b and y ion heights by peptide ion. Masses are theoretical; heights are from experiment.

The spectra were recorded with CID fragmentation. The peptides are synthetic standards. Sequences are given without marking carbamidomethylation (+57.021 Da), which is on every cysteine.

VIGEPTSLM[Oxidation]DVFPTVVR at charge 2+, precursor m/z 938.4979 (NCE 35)
270.181 [3] [b3]
274.187 [20] [y2]
373.256 [23] [y3]
399.224 [71] [b4]
474.303 [50] [y4]
496.277 [6] [b5]
540.281 [12] [y9(2+)]
571.356 [706] [y5]
596.823 [2] [y10(2+)]
597.324 [39] [b6]
640.339 [18] [y11(2+)]
684.356 [37] [b7]
718.425 [603] [y6]
739.390 [1000] [y13(2+)]
797.440 [80] [b8]
803.911 [98] [y14(2+)]
817.493 [128] [y7]
832.422 [184] [y15(2+)]
888.964 [39] [y16(2+)]
932.520 [61] [y8]
944.476 [3] [b9]
1059.503 [90] [b10]
1079.555 [189] [y9]
1158.571 [262] [b11]
1192.639 [124] [y10]
1279.672 [109] [y11]
1305.640 [290] [b12]
1380.719 [40] [y12]
1402.692 [23] [b13]
1477.772 [375] [y13]
1503.740 [19] [b14]
1602.808 [43] [b15]
1606.815 [4] [y14]
1663.836 [24] [y15]
1701.877 [40] [b16]

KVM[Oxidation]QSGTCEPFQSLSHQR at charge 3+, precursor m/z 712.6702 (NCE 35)
220.622 [40] [y3(2+)]
228.171 [48] [b2]
252.136 [7] [b4(2+)]
264.138 [29] [y4(2+)]
303.178 [203] [y2]
320.680 [34] [y5(2+)]
324.163 [11] [b6(2+)]
364.196 [90] [y6(2+)]
375.206 [79] [b3]
428.225 [65] [y7(2+)]
440.236 [278] [y3]
501.759 [87] [y8(2+)]
503.265 [105] [b4]
519.223 [70] [b9(2+)]
527.268 [746] [y4]
550.286 [1000] [y9(2+)]
567.750 [113] [b10(2+)]
590.297 [76] [b5]
614.807 [76] [y10(2+)]
640.353 [416] [y5]
641.284 [212] [b11(2+)]
647.318 [173] [b6]
694.822 [548] [y11(2+)]
705.313 [34] [b12(2+)]
727.385 [863] [y6]
745.346 [58] [y12(2+)]
748.366 [200] [b7]
748.829 [200] [b13(2+)]
773.857 [140] [y13(2+)]
805.371 [43] [b14(2+)]
817.373 [296] [y14(2+)]
848.887 [22] [b15(2+)]
855.443 [595] [y7]
881.402 [142] [y15(2+)]
908.396 [294] [b8]
917.417 [140] [b16(2+)]
954.920 [438] [y16(2+)]
981.446 [194] [b17(2+)]
1002.512 [208] [y8]
1004.454 [369] [y17(2+)]
1037.439 [902] [b9]
1099.564 [601] [y9]
1134.492 [4] [b10]
1228.607 [41] [y10]
1281.560 [144] [b11]
1409.619 [32] [b12]
1489.685 [1] [y12]
1496.651 [5] [b13]
1546.707 [10] [y13]
1609.735 [11] [b14]
1633.739 [8] [y14]
1696.767 [20] [b15]

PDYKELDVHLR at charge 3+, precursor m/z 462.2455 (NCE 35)
175.119 [91] [y1]
213.087 [484] [b2]
213.135 [484] [y3(2+)]
262.669 [892] [y4(2+)]
288.203 [309] [y2]
317.148 [16] [b5(2+)]
320.182 [43] [y5(2+)]
373.690 [70] [b6(2+)]
376.724 [199] [y6(2+)]
425.262 [365] [y3]
431.203 [173] [b7(2+)]
441.246 [187] [y7(2+)]
480.737 [65] [b8(2+)]
504.245 [47] [b4]
505.293 [176] [y8(2+)]
524.330 [216] [y4]
549.267 [94] [b9(2+)]
586.825 [1000] [y9(2+)]
605.809 [45] [b10(2+)]
633.288 [64] [b5]
639.357 [144] [y5]
644.338 [536] [y10(2+)]
746.372 [28] [b6]
752.441 [73] [y6]
861.399 [329] [b7]
881.484 [105] [y7]
960.467 [24] [b8]
1009.579 [7] [y8]

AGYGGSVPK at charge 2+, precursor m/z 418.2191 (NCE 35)
129.066 [56] [b2]
147.113 [22] [y1]
244.147 [369] [y5(2+)]
244.166 [369] [y2]
292.129 [172] [b3]
343.234 [29] [y3]
349.151 [106] [b4]
354.190 [1000] [y7(2+)]
382.701 [72] [y8(2+)]
406.172 [21] [b5]
430.266 [25] [y4]
487.287 [205] [y5]
493.204 [14] [b6]
544.309 [679] [y6]
592.273 [159] [b7]
689.325 [38] [b8]
707.372 [290] [y7]
764.394 [92] [y8]

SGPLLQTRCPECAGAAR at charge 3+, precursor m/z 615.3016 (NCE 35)
175.119 [2] [y1]
223.130 [3] [y5(2+)]
242.114 [29] [b3]
246.156 [3] [y2]
303.145 [5] [y6(2+)]
317.193 [4] [y3]
355.198 [56] [b4]
367.666 [5] [y7(2+)]
374.215 [38] [y4]
416.193 [66] [y8(2+)]
427.248 [23] [b8(2+)]
445.252 [38] [y5]
468.282 [167] [b5]
496.208 [74] [y9(2+)]
507.263 [80] [b9(2+)]
555.790 [20] [b10(2+)]
574.258 [153] [y10(2+)]
596.340 [83] [b6]
605.282 [116] [y6]
624.782 [313] [y11(2+)]
688.812 [1000] [y12(2+)]
697.388 [24] [b7]
700.326 [69] [b12(2+)]
734.325 [21] [y7]
735.845 [33] [b13(2+)]
745.354 [521] [y13(2+)]
764.356 [14] [b14(2+)]
799.874 [5] [b15(2+)]
801.896 [96] [y14(2+)]
831.378 [96] [y8]
835.393 [7] [b16(2+)]
850.422 [76] [y15(2+)]
853.489 [45] [b8]
878.933 [6] [y16(2+)]
991.408 [34] [y9]
1013.520 [48] [b9]
1239.615 [3] [b11]